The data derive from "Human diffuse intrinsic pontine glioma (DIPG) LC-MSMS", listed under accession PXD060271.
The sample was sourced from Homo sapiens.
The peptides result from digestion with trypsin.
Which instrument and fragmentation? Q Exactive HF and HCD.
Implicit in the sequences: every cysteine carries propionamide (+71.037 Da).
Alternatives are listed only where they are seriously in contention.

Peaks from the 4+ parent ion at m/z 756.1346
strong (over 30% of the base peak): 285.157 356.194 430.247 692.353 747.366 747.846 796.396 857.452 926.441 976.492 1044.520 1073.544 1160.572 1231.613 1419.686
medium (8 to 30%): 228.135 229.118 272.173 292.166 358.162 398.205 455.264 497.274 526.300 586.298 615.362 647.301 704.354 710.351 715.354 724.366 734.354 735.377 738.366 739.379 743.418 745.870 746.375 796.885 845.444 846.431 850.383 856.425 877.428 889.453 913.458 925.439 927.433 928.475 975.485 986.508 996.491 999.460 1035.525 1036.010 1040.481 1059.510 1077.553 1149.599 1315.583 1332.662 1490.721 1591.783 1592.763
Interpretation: GVQAVMGYKPGSGVVTASTASSENGAGKPWK - almost certain
Modifications: none; Molecular formula: C131H209N37O43S; Monoisotopic mass: 3020.5026 Da; Error: +2.2 ppm; Intensity explained: 60%; Cleavages seen: 18 of 30; Protein: Large subunit GTPase 1 homolog (LSG1, Q9H089); Location: 608-638; Observed mass: 3020.509 Da
Fragment ions: {"228.135": "internal VQ", "285.157": "b3", "292.166": "internal YK", "356.194": "b4", "398.205": "internal PGSGV", "430.247": "y3", "455.264": "b5", "497.274": "internal PGSGVV", "586.298": "b6", "615.362": "y5", "710.351": "y14 2+", "739.379": "y23 3+", "743.418": "y7", "745.870": "y15 2+", "796.396": "y16 2+", "845.444": "b18 2+", "856.425": "y26 3+", "857.452": "y8", "889.453": "y27 3+", "986.508": "y9", "1035.525": "y22-H2O 2+", "1036.010": "y22-NH3 2+", "1044.520": "y22 2+", "1073.544": "y10", "1160.572": "y11", "1231.613": "y12", "1332.662": "y13", "1419.686": "y14", "1490.721": "y15", "1591.783": "y16"}